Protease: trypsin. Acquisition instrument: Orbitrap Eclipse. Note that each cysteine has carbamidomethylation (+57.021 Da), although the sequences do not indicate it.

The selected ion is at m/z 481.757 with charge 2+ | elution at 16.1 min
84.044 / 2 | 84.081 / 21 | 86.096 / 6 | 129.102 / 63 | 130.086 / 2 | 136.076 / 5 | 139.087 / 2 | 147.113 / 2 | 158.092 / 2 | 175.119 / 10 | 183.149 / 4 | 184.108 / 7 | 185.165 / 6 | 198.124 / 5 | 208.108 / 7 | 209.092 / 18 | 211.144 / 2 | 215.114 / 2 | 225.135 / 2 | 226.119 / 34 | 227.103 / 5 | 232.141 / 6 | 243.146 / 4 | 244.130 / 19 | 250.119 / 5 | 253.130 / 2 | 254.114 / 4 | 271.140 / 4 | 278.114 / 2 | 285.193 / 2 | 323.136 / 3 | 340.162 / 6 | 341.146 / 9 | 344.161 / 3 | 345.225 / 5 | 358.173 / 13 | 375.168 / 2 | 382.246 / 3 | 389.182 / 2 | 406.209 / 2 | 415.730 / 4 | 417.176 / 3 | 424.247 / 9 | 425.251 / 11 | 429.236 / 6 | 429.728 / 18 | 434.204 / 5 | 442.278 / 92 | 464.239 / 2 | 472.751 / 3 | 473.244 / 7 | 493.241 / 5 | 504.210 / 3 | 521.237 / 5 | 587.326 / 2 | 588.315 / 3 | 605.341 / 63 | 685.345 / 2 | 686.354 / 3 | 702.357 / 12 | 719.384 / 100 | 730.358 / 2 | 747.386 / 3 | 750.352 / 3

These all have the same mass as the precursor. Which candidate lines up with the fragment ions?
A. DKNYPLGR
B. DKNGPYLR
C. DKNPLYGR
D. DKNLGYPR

A, namely DKNYPLGR.

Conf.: very high, 99%
Matched peaks: 84.081 = imm. K-NH3; 86.096 = imm. L/I; 136.076 = imm. Y; 158.092 = y1-NH3+; 175.119 = y1+; 183.149 = internal PL-CO; 211.144 = internal PL; 215.114 = y2-NH3+; 226.119 = b2-H2O+; 227.103 = b2-NH3+; 232.141 = y2+; 243.146 = internal KN; 244.130 = b2+; 250.119 = internal NY-CO; 278.114 = internal NY; 340.162 = b3-H2O+; 341.146 = b3-NH3+; 345.225 = y3+; 358.173 = b3+; 375.168 = internal NYP; 406.209 = internal KNY; 415.730 = y7-NH3++; 424.247 = y7++; 425.251 = y4-NH3+; 442.278 = y4+; 472.751 = parent-H2O++; 473.244 = parent-NH3++; 493.241 = a4+; 504.210 = b4-NH3+; 521.237 = b4+; 588.315 = y5-NH3+; 605.341 = y5+; 702.357 = y6-NH3+; 719.384 = y6+